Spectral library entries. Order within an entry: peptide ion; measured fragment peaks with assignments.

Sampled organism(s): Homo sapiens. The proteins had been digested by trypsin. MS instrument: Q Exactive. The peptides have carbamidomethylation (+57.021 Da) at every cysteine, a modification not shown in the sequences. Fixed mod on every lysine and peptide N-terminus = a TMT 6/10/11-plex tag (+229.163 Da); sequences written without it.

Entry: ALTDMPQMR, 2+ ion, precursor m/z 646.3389
101.071;3 = Q immonium
104.053;9 = M immonium
112.087;3 = R-NH3 immonium
115.087;8
116.071;3
158.093;7 = y1-NH3
173.150;2
174.070;3
175.119;23 = y1
175.156;1
186.153;3
188.160;5
198.124;4 = internal PQ-CO
201.106;1 = internal MP-CO
226.119;23 = internal PQ
229.101;1 = internal MP
230.170;36 = intact tag
246.127;2
255.145;1
273.213;15 = a1
289.133;7 = y2-NH3
301.208;23 = b1
306.160;5 = y2
306.682;1
312.156;2 = internal LTD-H2O
330.166;4 = internal LTD
339.148;2
357.160;12 = internal MPQ
374.186;2
386.297;5 = a2
399.182;2
414.292;12 = b2
417.192;3 = y3-NH3
420.173;1
434.218;1 = y3
454.213;1
471.238;4
471.313;2
479.207;2
487.344;1 = a3
488.200;1 = internal MPQM
489.250;1
496.233;2
497.218;8
497.329;2 = b3-H2O
514.245;22 = y4-NH3
515.339;7 = b3
531.272;17 = y4
532.366;2
558.382;4
586.341;3
612.355;3 = b4-H2O
624.330;1
629.367;2
630.366;100 = b4
644.302;2
655.398;1
662.312;90 = y5
733.412;5 = a5
760.313;2 = y6-NH3
761.407;36 = b5
777.339;5 = y6
858.459;2 = b6
875.487;1
878.387;7 = y7
958.524;4 = a7
986.517;6 = b7
991.470;9 = y8
1062.507;7
1089.522;1
1116.521;4
1119.531;4
1133.544;18
1273.660;2
ID confidence: 0.99

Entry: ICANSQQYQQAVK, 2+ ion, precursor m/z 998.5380
101.071;7 = Q immonium
132.367;2
136.076;6 = Y immonium
143.835;2
144.078;2
147.314;2
147.346;4
154.298;2
173.150;4
178.248;26
186.153;6
188.160;8
214.860;3
216.098;3 = internal SQ
230.170;100 = intact tag
230.183;6
232.075;3 = internal CA
240.098;5
241.005;3
257.125;5 = internal QQ
258.977;3
292.128;6 = internal QY
315.260;26 = a1
320.060;3
323.769;3
328.145;3
330.125;3
343.255;29 = b1
344.142;3
346.105;4
351.423;3
376.276;33 = y1
403.162;4
412.276;6
454.131;3
475.292;7 = a2
475.345;11 = y2
503.286;24 = b2
514.855;3
546.331;8 = a3
546.382;14 = y3
574.324;12 = b3
643.345;5
657.416;5 = y4-NH3
660.370;5 = a4
674.444;4 = y4
688.367;17 = b4
747.402;8 = y11²⁺
775.404;8 = b5
792.426;7
875.463;4 = a6
903.460;13 = b6
920.482;4
1021.616;4
1031.520;12 = b7
1041.258;3
1094.626;4
1322.653;4 = b9
1381.678;4
1451.710;4
1950.064;3
ID confidence: 0.99

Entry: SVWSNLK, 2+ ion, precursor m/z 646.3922
100.097;6
101.067;2
110.071;16
120.081;7
132.136;2
136.076;10
156.123;3
158.122;2
159.092;8 = W immonium
167.075;2
169.091;1
173.150;9
176.153;2
178.251;4
186.153;14
187.086;1
188.160;4
201.123;1
202.082;2
212.103;3
221.104;1
221.160;4
227.103;1
229.167;3
230.170;100 = intact tag
231.112;3
243.145;1
247.197;2
248.181;15
258.160;1
273.212;2
274.120;1
286.154;2
287.192;2
289.208;16 = a1
299.192;4
313.241;1
315.260;6
316.199;1
316.218;1
317.202;42 = b1
331.246;1
334.244;4
343.254;9
358.228;2
368.209;2
370.265;2
373.188;1 = internal VWS
376.276;26 = y1
386.261;3
388.276;20 = a2
398.260;5 = b2-H2O
410.743;1
414.328;1
416.271;27 = b2
431.261;1
442.323;8
446.244;2
459.349;1
473.327;1
475.344;4
489.360;7 = y2
499.344;1
535.318;3
556.858;1
558.361;1
570.381;11
574.354;6 = a3
586.377;2 = y3-NH3
590.379;1
602.350;12 = b3
603.402;6 = y3
612.391;2
629.419;3
639.401;3
657.414;6
659.373;1
661.386;3 = a4
671.370;3 = b4-H2O
673.409;1 = y4-NH3
674.354;2
689.382;10 = b4
690.435;12 = y4
721.394;2
758.400;2
762.116;1
775.430;4 = a5
785.410;2 = b5-H2O
803.425;11 = b5
820.467;1
876.512;9 = y5
888.514;2 = a6
916.510;3 = b6
934.514;2
965.546;1
975.578;2 = y6
1062.613;3
1118.641;2
1134.648;2
1136.662;16
ID confidence: 0.99